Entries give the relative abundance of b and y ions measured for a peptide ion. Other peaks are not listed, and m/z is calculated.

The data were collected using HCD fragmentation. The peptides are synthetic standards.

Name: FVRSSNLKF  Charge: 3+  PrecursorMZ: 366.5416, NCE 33
<peaks>
[166.086, 94.68] y1
[202.126, 8.65] b3(2+)
[245.642, 3.72] b4(2+)
[247.144, 8.86] b2
[289.158, 3.07] b5(2+)
[294.181, 100.00] y2
[403.245, 29.35] b3
[407.265, 7.47] y3
[426.240, 17.75] y7(2+)
[466.769, 20.21] b8(2+)
[475.775, 36.18] y8(2+)
[490.277, 11.83] b4
[521.308, 5.81] y4
[577.309, 31.30] b5
[691.352, 72.95] b6
[804.436, 7.98] b7
</peaks>

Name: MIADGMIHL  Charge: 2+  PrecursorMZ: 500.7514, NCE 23
<peaks>
[132.102, 0.71] y1
[245.132, 35.50] b2
[269.161, 8.92] y2
[316.169, 4.90] b3
[378.689, 0.65] y7(2+)
[382.245, 1.96] y3
[431.196, 2.00] b4
[435.231, 3.23] y8(2+)
[488.217, 0.76] b5
[513.285, 0.89] y4
[570.307, 7.60] y5
[619.258, 0.52] b6
[685.334, 13.73] y6
[732.342, 0.32] b7
[756.371, 100.00] y7
[869.455, 11.40] y8
</peaks>

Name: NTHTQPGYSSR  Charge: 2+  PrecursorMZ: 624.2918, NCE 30
<peaks>
[175.119, 7.69] y1
[216.098, 7.32] b2
[340.162, 1.43] b6(2+)
[349.183, 4.09] y3
[353.157, 19.92] b3
[454.204, 11.95] b4
[512.246, 0.92] y4
[516.747, 63.96] y9(2+)
[567.270, 12.34] y10(2+)
[569.268, 6.04] y5
[582.263, 15.77] b5
[666.321, 100.00] y6
[794.379, 38.50] y7
[895.427, 67.24] y8
[1032.486, 14.28] y9
</peaks>